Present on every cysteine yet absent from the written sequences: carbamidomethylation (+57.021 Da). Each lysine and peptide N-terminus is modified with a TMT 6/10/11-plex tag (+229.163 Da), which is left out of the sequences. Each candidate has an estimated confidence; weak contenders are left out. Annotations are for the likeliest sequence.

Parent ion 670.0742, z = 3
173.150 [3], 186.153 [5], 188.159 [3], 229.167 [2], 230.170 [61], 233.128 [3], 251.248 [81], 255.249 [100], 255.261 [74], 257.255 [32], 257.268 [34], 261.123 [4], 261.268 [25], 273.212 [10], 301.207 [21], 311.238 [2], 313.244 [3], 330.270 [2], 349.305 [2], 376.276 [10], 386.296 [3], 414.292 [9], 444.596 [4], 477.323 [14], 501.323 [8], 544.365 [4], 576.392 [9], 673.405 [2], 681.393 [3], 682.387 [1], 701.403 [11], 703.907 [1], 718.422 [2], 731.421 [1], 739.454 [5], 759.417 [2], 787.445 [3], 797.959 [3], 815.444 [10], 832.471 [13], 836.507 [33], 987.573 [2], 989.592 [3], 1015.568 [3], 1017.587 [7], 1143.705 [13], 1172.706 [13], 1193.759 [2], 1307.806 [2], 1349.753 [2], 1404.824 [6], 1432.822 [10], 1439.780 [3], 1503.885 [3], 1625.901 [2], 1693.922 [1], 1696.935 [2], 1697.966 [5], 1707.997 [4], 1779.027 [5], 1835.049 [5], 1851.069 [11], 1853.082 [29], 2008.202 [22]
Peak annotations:
y1 376.276
y2 477.323
y3 576.392
y4 739.454
y5 836.507
y6 1193.759
y7 1307.806
y10++ 797.959
y11 1707.997
b1 301.207
b2 414.292
b3 501.323
b5 701.403
b6 815.444
b7 1172.706
b9 1432.822
a1 273.212
a2 386.296
a5 673.405
a6 787.445
a9 1404.824
parent 2008.202
intact tag 230.170
Interpretation: ALSAENKPYVTK 99%
Mods: only the fixed ones
Calculated mass: 2007.1973 Da
Share of listed intensity explained: 35%
Bond coverage: 10 of 11
From protein: EF-hand domain-containing protein (A0A3Q2FM16)
Location: 346-357
Species: Cyprinodon variegatus
Order not shown by the fragments: A4-E5

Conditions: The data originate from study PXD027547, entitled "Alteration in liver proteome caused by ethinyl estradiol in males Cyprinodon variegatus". The biological material was derived from Cyprinodon variegatus. The proteins underwent trypsin digestion. The experiment used LTQ Orbitrap Elite as its mass spectrometer.